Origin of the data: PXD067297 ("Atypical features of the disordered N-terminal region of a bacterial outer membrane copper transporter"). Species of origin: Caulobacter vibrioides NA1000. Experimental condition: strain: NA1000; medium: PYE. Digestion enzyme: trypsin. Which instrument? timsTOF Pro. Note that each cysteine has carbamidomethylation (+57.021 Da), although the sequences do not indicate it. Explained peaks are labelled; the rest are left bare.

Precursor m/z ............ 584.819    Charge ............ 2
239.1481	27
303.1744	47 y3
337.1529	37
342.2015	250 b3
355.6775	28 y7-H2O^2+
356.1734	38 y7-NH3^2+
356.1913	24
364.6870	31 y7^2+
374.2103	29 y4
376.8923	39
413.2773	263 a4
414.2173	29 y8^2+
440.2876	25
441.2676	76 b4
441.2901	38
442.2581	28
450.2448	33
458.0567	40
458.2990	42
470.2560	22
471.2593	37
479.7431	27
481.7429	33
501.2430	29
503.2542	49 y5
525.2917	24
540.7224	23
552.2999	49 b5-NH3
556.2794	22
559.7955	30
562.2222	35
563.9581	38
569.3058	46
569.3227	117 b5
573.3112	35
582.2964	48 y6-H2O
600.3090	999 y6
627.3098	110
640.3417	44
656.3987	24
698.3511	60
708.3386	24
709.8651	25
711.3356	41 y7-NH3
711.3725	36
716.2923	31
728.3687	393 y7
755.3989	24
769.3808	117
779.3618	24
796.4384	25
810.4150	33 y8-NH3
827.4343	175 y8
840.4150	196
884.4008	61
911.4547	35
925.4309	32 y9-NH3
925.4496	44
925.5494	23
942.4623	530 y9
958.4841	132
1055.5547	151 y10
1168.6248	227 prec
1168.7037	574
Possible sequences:
- ILDVQPEAGAR	near certain, 99%
Modifications: none | Backbone bonds with an ion: 8 of 10 | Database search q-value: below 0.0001 | Stretches of unproven order: G9-R11